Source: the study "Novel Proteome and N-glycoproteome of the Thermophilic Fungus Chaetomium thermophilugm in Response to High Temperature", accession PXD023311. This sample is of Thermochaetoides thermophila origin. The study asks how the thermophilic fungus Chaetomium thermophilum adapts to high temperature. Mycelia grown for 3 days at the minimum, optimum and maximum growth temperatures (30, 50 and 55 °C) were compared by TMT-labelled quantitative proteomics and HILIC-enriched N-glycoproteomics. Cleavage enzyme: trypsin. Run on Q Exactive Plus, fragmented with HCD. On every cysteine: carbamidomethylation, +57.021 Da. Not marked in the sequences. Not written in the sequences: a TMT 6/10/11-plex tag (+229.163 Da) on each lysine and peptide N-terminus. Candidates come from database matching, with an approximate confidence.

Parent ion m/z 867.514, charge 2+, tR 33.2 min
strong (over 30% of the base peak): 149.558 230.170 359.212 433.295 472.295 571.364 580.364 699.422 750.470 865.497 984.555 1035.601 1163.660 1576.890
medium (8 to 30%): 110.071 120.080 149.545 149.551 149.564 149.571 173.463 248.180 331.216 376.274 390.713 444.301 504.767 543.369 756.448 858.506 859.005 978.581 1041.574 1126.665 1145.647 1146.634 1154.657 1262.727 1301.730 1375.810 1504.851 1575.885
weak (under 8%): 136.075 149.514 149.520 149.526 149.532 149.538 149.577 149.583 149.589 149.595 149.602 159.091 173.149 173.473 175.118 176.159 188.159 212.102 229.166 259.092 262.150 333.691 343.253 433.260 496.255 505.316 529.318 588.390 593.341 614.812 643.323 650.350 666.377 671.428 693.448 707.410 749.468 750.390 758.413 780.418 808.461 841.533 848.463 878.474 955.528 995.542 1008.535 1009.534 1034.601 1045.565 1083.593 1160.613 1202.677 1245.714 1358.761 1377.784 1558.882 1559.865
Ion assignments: y1 +K at 376.274; y2 +G at 433.295; y3 +F at 580.364; y4 +I at 693.448; y5 +G at 750.470; y6 +D at 865.497; y7 +L at 978.581; y8 +G at 1035.601; y9 +Q at 1163.660; y10 +V at 1262.727; y11 +L at 1375.810; b1 +E at 359.212; b2 +L at 472.295; b3 +V at 571.364; b4 +Q at 699.422; b5 +G at 756.448; b7 +LD at 984.555; b8 +G at 1041.574; b9 +I at 1154.657; b10 +F at 1301.730; y6-NH3 at 848.463; y9-H2O at 1145.647; y9-NH3 at 1146.634; a1 at 331.216; a2 at 444.301; a3 at 543.369; a4 at 671.428; a9 at 1126.665; precursor-H2O++ at 858.506; precursor-NH3++ at 859.005; immonium F at 120.080; whole tag at 230.170
Top candidate: ELVQGLDGIFGK (prob. 99%)
Mods: only the fixed ones | Calculated mass: 1733.0129 Da | Share of listed intensity explained: 71% | Bond coverage: 11 of 11 | Taxon: Chaetomium thermophilum | Neutral mass: 1733.013 Da